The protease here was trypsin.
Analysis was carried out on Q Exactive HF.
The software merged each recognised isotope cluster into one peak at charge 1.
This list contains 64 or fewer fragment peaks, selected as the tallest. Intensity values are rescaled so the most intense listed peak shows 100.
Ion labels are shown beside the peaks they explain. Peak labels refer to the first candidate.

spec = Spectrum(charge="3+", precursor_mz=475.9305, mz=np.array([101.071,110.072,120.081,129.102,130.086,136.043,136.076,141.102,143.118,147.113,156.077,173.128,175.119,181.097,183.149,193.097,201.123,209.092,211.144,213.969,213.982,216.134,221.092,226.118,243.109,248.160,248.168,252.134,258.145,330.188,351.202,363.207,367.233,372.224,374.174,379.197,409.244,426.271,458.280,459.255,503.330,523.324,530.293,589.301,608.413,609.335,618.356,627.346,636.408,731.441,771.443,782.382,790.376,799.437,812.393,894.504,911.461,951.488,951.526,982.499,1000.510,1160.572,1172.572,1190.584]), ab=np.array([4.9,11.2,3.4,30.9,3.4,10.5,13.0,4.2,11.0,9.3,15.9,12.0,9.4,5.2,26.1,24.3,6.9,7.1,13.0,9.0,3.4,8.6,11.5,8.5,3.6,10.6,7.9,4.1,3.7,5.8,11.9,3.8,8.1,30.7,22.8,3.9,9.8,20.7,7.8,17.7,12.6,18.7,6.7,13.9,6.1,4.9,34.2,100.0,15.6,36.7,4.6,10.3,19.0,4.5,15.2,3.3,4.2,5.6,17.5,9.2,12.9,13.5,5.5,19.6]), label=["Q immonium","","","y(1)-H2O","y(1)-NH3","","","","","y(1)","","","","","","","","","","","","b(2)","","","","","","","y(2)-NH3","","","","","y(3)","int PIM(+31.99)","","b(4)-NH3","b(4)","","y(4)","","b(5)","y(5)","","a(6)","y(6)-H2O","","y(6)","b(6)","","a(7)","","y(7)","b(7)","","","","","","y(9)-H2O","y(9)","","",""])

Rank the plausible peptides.
#1 SKPIPIM(+31.99)PASPQK (fairly high, 90%)

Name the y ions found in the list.
y1, y3, y4, y5, y6, y7 and y9.